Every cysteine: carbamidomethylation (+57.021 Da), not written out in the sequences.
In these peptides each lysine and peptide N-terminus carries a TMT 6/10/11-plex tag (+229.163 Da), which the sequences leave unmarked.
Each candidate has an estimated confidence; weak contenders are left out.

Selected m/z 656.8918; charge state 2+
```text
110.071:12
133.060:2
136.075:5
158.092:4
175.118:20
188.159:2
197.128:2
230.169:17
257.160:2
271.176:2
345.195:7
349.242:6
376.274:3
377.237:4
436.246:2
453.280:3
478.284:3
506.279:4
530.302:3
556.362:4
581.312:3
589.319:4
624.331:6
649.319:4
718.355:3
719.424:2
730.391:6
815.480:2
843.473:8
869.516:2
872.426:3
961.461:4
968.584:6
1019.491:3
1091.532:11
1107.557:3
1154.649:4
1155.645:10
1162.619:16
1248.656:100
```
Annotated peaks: [(175.12, "y1"), (869.52, "y8"), (968.58, "y9"), (345.20, "b1"), (730.39, "b5"), (843.47, "b6"), (158.09, "y1-NH3"), (257.16, "y2-NH3"), (453.28, "y4-NH3"), (815.48, "a6"), (230.17, "tag ion")]
Best candidate: DVQTGLPVVR
Confidence in the match: confident, 99%
Other contenders: nothing close
Monoisotopic mass: 1311.7713 Da
Error: -1.7 ppm
Explained intensity: 25%
Backbone bonds with an ion: 5 of 9
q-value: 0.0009
Organism: Nematostella vectensis
Precursor neutral mass: 1311.769 Da

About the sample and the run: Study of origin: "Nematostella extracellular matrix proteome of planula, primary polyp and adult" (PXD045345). Origin (species): Nematostella vectensis. Sample conditions: material: decellularized mesoglea (extracellular matrix). Proteolytic enzyme: trypsin. The spectra were recorded on Q Exactive.